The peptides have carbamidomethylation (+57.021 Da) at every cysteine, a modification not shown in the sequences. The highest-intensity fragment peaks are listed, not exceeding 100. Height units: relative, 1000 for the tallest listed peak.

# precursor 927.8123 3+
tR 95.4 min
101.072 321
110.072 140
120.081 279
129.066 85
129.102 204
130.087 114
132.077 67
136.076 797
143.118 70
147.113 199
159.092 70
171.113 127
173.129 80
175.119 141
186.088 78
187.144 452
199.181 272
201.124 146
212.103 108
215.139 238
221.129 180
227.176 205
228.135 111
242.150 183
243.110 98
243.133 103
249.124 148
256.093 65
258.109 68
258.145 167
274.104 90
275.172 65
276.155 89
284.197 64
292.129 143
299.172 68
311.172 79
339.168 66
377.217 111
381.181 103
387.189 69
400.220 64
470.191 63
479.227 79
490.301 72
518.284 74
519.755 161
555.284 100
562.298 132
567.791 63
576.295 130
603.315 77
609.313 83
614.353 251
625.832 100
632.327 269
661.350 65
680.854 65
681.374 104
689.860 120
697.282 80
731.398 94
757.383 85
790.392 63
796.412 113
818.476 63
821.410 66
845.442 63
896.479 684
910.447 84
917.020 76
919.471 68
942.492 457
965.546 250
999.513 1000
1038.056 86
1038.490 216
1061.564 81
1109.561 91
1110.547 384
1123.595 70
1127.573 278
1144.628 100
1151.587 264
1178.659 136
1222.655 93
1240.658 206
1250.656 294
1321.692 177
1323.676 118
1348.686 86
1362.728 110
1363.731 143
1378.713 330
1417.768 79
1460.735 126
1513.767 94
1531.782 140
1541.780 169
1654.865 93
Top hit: TFYLRN[Deamidated]NQLVAGYLQGPNVNLEEK
Certainty: 0.75
Competing matches: TFYLRNN[Deamidated]QLVAGYLQGPNVNLEEK, 0.20
Same sequence; the site is what is uncertain.
Protein: Interleukin-1 receptor antagonist protein (IL1RN, P18510)
Position in protein: 47-70
Measured neutral mass: 2780.415 Da
Fragment ions, assuming the first: 999.513: y9, 136.076: imm Y, 942.492: y8, 1110.547: y10-NH3, 1378.713: b12, 101.072: imm Q, 1250.656: b10, 120.081: imm F, 1127.573: y10, 632.327: y5, 1151.587: b9, 215.139: int(LE-CO), 1240.658: y11, 129.102: y1-H2O, 147.113: y1, 242.150: int(QL), 221.129: a2, 1321.692: b11, 1541.780: b13, 258.145: y2-H2O, 519.755: b8(2+), 249.124: b2, 292.129: int(AGY), 1531.782: y14, 576.295: b9(2+), 171.113: int(VA), 1460.735: y13, 689.860: b12(2+), 130.087: y1-NH3, 228.135: int(NL), 212.103: int(PN), 681.374: b5, 243.133: int(LE), 555.284: y10-H2O(2+), 625.832: b10(2+), 243.110: int(NQ), 1513.767: y14-H2O, 731.398: y6, 1222.655: y11-H2O, 1654.865: b14, 1109.561: y10-H2O, 276.155: y2, 129.066: int(AG), 757.383: y14-H2O(2+), 910.447: b7, 311.172: int(PNV), 186.088: int(QG), 518.284: y4, 1123.595: a9, 143.118: int(VA-CO), 387.189: y3-H2O, 299.172: int(LQG), 680.854: b12-H2O(2+), 661.350: b11(2+), 284.197: int(LVA), 845.442: y7

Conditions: Taxonomy: Homo sapiens. Experimental condition: material: saliva; clinical group: healthy; fraction: 3. The digestion used trypsin. Acquired with HCD fragmentation.